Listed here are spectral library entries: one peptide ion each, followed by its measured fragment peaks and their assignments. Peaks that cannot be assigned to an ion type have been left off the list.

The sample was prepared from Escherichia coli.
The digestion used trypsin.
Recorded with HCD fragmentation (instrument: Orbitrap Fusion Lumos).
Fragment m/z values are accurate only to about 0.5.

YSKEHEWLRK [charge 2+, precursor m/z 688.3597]
129.14 100 (y1-H2O)
147.18 24 (y1)
223.08 12 (a2)
416.31 8 (y3)
490.25 21 (b4-H2O)
499.31 27 (y7++)
508.26 16 (b4)
563.58 40 (y8++)
585.35 9 (y4-NH3)
602.39 28 (y4)
606.81 37 (y9++)
731.43 32 (y5)
732.42 9 (y5 isotope)
868.52 67 (y6)
869.51 36 (y6 isotope)
997.56 36 (y7)
998.52 23 (y7 isotope)
1125.68 11 (y8)
Certainty: 99%

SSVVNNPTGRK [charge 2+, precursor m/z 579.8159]
129.09 79 (y1-H2O)
147.08 24 (y1 or a2)
157.11 9 (b2-H2O)
175.11 56 (b2)
256.15 78 (b3-H2O)
274.11 47 (b3)
286.23 13 (y2-NH3)
443.24 29 (y4-H2O or y8++)
461.37 15 (y4)
540.33 22 (y5-H2O)
558.29 100 (y5)
559.41 25 (y5 isotope)
570.62 41 (parent-H2O++)
655.35 15 (y6-NH3)
672.38 48 (y6)
673.31 16 (y6 isotope)
769.38 27 (y7-NH3)
770.51 14 (y7-NH3 isotope)
786.45 92 (y7)
787.47 35 (y7 isotope)
885.52 61 (y8)
886.54 24 (y8 isotope)
984.61 17 (y9)
Certainty: 99%

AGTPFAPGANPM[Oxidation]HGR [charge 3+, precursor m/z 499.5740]
120.08 22 (immonium F)
129.08 71 (b2)
175.11 59 (y1)
230.13 18 (b3)
232.09 17 (y2)
307.17 64 (y5++)
369.22 50 (y3)
428.30 29 (y8++)
456.22 25 (b5-H2O)
476.85 100 (y9++)
482.38 47 (b11-H2O++)
613.35 50 (y5)
Certainty: 99%

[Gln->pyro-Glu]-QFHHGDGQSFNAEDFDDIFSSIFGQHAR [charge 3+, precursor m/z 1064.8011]
120.17 86 (immonium F)
175.23 40 (y1)
229.18 24 (y2-NH3)
246.27 25 (y2)
358.37 21 (y6++)
368.27 19 (a3)
378.26 35 (b3-H2O)
383.22 28 (y3)
396.28 33 (b3)
489.39 33 (b9++)
511.32 14 (y4)
533.34 34 (b4)
568.40 60 (y5)
569.38 18 (y5 isotope)
590.33 16 (b5)
620.02 73 (b11++)
655.52 47 (b12++)
698.39 19 (y6-NH3)
705.37 34 (b6)
715.44 92 (y6)
716.37 36 (y6 isotope)
762.41 23 (b7)
777.57 49 (b14++)
828.51 37 (y7)
829.50 20 (y7 isotope)
890.42 57 (b8)
891.44 32 (b8 isotope)
899.62 14 (b16-H2O++)
915.55 52 (y8)
916.55 30 (y8 isotope)
959.49 36 (b9-H2O)
965.84 17 (b17++)
977.49 24 (b9)
978.45 14 (b9 isotope)
985.56 16 (y9-NH3)
1002.58 99 (y9)
1003.59 50 (y9 isotope)
1106.50 16 (b10-H2O)
1124.50 17 (b10)
1149.66 100 (y10)
1150.67 74 (y10 isotope)
1238.58 26 (b11)
1262.76 19 (y11)
1263.74 18 (y11 isotope)
1377.76 13 (y12)
Certainty: 99%